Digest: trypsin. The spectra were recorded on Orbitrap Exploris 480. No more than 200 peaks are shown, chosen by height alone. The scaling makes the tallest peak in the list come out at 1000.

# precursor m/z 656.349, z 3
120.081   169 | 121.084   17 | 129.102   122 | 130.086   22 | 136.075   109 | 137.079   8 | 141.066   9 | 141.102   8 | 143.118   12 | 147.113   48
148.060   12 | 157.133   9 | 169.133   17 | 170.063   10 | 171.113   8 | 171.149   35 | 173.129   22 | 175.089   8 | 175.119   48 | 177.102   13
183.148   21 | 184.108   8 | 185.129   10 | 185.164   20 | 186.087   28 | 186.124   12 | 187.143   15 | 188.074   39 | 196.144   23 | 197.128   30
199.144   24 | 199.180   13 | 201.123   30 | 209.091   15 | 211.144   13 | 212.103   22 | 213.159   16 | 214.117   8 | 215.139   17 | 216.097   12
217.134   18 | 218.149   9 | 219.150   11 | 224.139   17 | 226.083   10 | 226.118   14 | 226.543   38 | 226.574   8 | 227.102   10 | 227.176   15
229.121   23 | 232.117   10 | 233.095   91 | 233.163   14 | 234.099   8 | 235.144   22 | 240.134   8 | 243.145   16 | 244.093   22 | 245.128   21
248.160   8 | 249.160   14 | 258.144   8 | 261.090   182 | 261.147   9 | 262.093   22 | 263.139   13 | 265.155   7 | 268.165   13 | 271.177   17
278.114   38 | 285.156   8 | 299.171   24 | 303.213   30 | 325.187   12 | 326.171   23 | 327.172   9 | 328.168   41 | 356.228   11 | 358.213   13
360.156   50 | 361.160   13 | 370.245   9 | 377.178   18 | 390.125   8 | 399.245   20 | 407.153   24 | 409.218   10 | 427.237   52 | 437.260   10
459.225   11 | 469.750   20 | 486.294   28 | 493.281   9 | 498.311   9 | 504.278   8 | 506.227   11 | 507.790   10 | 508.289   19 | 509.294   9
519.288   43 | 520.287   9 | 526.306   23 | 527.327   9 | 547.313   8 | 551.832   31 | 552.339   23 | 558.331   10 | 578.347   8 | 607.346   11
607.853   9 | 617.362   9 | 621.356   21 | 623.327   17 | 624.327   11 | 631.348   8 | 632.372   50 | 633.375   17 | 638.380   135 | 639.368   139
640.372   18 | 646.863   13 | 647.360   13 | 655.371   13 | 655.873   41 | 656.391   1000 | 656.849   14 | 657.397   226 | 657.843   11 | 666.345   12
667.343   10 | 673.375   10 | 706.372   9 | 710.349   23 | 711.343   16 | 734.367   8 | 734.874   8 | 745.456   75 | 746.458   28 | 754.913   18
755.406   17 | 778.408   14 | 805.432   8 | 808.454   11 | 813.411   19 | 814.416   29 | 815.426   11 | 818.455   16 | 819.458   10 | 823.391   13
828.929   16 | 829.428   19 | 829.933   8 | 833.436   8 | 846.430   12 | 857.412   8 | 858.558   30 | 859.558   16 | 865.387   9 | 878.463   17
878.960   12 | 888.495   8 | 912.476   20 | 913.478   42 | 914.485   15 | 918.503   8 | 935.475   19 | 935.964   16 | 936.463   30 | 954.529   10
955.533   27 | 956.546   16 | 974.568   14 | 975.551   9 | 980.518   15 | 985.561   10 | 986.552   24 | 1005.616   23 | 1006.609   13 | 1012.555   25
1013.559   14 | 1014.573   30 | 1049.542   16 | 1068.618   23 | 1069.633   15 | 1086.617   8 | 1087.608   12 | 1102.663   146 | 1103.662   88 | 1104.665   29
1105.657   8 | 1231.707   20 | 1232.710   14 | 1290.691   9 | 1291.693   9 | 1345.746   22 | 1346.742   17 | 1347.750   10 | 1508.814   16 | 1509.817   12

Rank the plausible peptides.
1. MEVVYNEPFILITDRK	firm

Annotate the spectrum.
261.090 b2
120.081 imm F
1102.663 y9
129.102 y1-H2O
136.075 imm Y
233.095 a2
1103.662 y9 isotope
745.456 y6
632.372 y5
360.156 b3
147.113 y1
519.288 y4
551.832 y9^2+
303.213 y2
1104.665 y9 2nd isotope
746.458 y6 isotope
407.153 int(YNE)
552.339 y9^2+ isotope
1005.616 y8
130.086 y1-NH3
1345.746 y11
262.093 b2 isotope
1231.707 y10
754.913 y12^2+
121.084 imm F isotope
633.375 y5 isotope
1346.742 y11 isotope
1508.814 y12
1232.710 y10 isotope
361.160 b3 isotope
358.213 int(PFI)
1509.817 y12 isotope
607.346 y10-H2O^2+
506.227 int(VYNE)
459.225 b4
1347.750 y11 2nd isotope
673.375 y11^2+
607.853 y10-H2O^2+ isotope
865.387 b7
520.287 y4 isotope
918.503 y15^2+
137.079 imm Y isotope
234.099 a2 isotope

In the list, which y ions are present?
y1, y2, y4, y5, y6, y8, y9, y10, y11, y12 and y15.